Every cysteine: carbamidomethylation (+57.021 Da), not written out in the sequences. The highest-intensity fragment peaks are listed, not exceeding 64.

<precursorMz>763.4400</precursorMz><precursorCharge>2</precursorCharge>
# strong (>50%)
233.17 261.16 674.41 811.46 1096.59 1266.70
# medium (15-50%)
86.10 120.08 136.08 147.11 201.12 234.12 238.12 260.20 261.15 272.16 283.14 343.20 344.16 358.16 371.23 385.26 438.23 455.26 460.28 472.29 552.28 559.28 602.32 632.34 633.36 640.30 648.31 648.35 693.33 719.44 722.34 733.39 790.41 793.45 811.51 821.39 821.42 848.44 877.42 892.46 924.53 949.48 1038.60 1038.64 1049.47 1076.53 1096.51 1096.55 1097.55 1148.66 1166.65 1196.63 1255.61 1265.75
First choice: FLVQNIHTLAELK
Conf.: 0.99
PTMs: none | Monoisotopic mass: 1524.8664 Da | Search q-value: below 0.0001 | Protein match: Ribosome biogenesis protein BRX1 homolog (BRIX1, Q8TDN6) | Position in protein: 141-153 | Species: Homo sapiens | Precursor neutral mass: 1524.865 Da | Order taken from the database: F1-L2, T8-L9, A10-E11
Annotation:
147.11	y1
260.20	y2
460.28	y4
674.41	y6
811.46	y7
1038.60	y9
1166.65	y10
633.36	y11^2+
261.16	b2
602.32	b5
1266.70	b11
371.23	y3-18
793.45	y7-18
1148.66	y10-18
233.17	a2
455.26	internal-LVQN
86.10	immonium L/I

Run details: The sample was obtained from Homo sapiens. Conditions of this sample: material: induced pluripotent stem cells; strain: 32R1-P32. Digestion protease: trypsin. Instrument for these spectra: TripleTOF 5600.